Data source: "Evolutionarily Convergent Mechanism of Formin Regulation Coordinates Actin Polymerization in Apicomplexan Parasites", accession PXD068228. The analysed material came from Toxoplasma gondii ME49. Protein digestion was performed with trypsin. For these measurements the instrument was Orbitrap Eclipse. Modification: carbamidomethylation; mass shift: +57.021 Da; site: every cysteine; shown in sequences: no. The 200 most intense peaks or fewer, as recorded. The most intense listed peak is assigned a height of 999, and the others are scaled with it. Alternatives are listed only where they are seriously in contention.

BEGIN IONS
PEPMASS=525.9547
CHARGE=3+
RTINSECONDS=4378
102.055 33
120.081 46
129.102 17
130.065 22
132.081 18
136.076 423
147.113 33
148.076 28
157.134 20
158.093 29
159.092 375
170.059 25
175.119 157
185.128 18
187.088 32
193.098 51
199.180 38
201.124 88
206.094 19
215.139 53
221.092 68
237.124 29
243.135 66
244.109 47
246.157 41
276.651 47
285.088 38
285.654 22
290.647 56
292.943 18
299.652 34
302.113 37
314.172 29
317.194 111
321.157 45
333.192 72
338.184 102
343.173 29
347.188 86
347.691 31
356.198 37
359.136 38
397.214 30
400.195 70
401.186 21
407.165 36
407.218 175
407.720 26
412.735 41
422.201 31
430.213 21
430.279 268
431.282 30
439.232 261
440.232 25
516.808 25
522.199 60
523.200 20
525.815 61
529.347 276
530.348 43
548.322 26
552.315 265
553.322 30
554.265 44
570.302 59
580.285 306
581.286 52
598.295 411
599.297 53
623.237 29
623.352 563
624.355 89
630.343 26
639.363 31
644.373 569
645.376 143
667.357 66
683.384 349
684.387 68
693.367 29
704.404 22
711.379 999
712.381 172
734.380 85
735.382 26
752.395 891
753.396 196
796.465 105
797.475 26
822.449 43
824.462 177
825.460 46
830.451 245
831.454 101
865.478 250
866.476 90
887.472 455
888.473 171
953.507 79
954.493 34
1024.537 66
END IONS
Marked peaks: Imm-E 102.06; Imm-Y 136.08; internal AL-CO 157.13; y1-NH3 158.09; y1 175.12; internal AL 185.13; internal TL 215.14; internal IE 243.14; b6-H2O²⁺ 290.65; b6²⁺ 299.65; internal IEA 314.17; y2-NH3 321.16; y2 338.18; b3 343.17; b7-H2O²⁺ 347.19; b7-H2O²⁺ 13C 347.69; b7²⁺ 356.20; b4 400.20; b8²⁺ 412.74; y3-NH3 422.20; y3 439.23; y3 13C 440.23; y4 552.32; y4 13C 553.32; a6 570.30; b6-H2O 580.29; b6-H2O 13C 581.29; b6 598.30; b6 13C 599.30; y5 623.35; y5 13C 624.36; a7 683.38; a7 13C 684.39; b7-H2O 693.37; b7 711.38; b7 13C 712.38; y6-H2O 734.38; y6-H2O 13C 735.38; y6 752.40; y6 13C 753.40; a8 796.47; a8 13C 797.48; b8 824.46; b8 13C 825.46; y7 865.48; y7 13C 866.48; b9 953.51; b10 1024.54
Peptide: RGEGPTLIEALTYR, probability 0.99
Elemental formula: C69H114N20O22
Monoisotopic mass: 1574.8417 Da
Explained intensity: 62%
Stretches of unproven order: R1-E3, P5-T6
Further peaks fit a co-eluting peptide: YGWDVLAAR [z=2] - b2 221.09; y2 246.16; y3 317.19; y4 430.28; b4 522.20; y5 529.35; y6 644.37; y7 830.45; y8 887.47